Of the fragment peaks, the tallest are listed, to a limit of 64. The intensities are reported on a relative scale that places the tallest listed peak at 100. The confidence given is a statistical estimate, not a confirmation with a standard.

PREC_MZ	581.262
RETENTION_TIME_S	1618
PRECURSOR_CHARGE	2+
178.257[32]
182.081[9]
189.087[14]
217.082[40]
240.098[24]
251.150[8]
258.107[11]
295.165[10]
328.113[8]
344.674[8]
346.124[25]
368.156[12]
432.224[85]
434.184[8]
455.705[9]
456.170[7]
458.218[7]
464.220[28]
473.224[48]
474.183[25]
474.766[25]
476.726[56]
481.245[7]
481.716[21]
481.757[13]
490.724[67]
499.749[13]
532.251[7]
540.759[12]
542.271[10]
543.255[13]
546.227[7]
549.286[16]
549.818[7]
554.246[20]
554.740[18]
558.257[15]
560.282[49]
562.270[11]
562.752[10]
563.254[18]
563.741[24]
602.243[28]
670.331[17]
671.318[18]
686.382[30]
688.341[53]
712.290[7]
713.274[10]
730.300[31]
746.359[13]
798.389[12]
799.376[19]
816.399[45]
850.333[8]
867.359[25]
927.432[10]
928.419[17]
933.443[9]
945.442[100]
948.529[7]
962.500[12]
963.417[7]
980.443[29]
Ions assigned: 945.442 [y7] | 432.224 [y3] | 490.724 [b8 2+] | 688.341 [y5] | 560.282 [y4] | 473.224 [y7 2+] | 816.399 [y6] | 217.082 [b2] | 730.300 [b6] | 980.443 [b8] | 602.243 [b5] | 464.220 [y7-H2O 2+] | 474.183 [b4] | 867.359 [b7] | 346.124 [b3] | 240.098 [EQ-H2O internal] | 481.716 [b8-H2O 2+] | 799.376 [y6-NH3] | 671.318 [y5-NH3] | 928.419 [y7-NH3] | 189.087 [a2] | 543.255 [y4-NH3] | 258.107 [EQ internal] | 927.432 [y7-H2O] | 295.165 [y2] | 713.274 [b6-NH3] | 542.271 [y4-H2O] | 182.081 [y1] | 850.333 [b7-NH3] | 251.150 [HL internal] | 434.184 [b7 2+] | 328.113 [b3-H2O] | 344.674 [y5 2+] | 456.170 [b4-H2O] | 963.417 [b8-NH3] | 712.290 [b6-H2O]
Proposed sequence: SEEQQQHLY
Confidence: 0.99
Other possibilities: -
PTMs: none; Calculated mass: 1160.5098 Da; Intensity explained: 68%; Cleavages seen: 7 of 8; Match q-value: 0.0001; Residues the ladder does not order: S1-E2

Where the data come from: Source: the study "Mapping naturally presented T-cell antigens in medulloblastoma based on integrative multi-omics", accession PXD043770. The specimen is from Homo sapiens. Conditions of this sample: material: brain tumor tissue; clinical group: medulloblastoma; extract: HLA class I immunoprecipitation (W6/32). The peptides under study were measured in the absence of a protease digestion step. These are CID spectra acquired on Orbitrap Fusion Lumos.